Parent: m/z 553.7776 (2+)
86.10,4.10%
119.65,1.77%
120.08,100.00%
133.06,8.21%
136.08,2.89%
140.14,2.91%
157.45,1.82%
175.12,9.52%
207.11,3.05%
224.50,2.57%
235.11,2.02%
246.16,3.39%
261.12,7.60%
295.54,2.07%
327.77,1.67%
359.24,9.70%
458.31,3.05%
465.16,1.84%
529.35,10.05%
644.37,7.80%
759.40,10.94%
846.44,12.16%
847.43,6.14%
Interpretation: [Acetyl]-AFSDDAVLAR
Probability correct: 99%
Mods: acetylation on the N-terminus; Elemental formula: C48H75N13O17; Calculated monoisotopic mass: 1105.5404 Da; Share of listed intensity explained: 85%; Backbone bonds with an ion: 8 of 9; From protein: ATP-dependent permease MDL2 (VDGE_04585, A0A444S681)
Peaks accounted for:
86.10 → imm. L/I
120.08 → imm. F
175.12 → y1
207.11 → int. FS-CO
235.11 → int. FS
246.16 → y2
261.12 → b2
359.24 → y3
458.31 → y4
529.35 → y5
644.37 → y6
759.40 → y7
846.44 → y8

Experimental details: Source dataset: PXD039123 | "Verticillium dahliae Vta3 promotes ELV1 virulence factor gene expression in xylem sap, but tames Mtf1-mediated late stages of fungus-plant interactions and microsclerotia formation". This one is from Verticillium dahliae JR2. Sample details: strain: JR2; material: mycelium; medium: potato dextrose medium; time: 5 days growth; extract: GFP-Trap pull-down eluate. The enzyme used for digestion was trypsin. Data were collected on Q Exactive HF. The software merged each recognised isotope cluster into one peak at charge 1.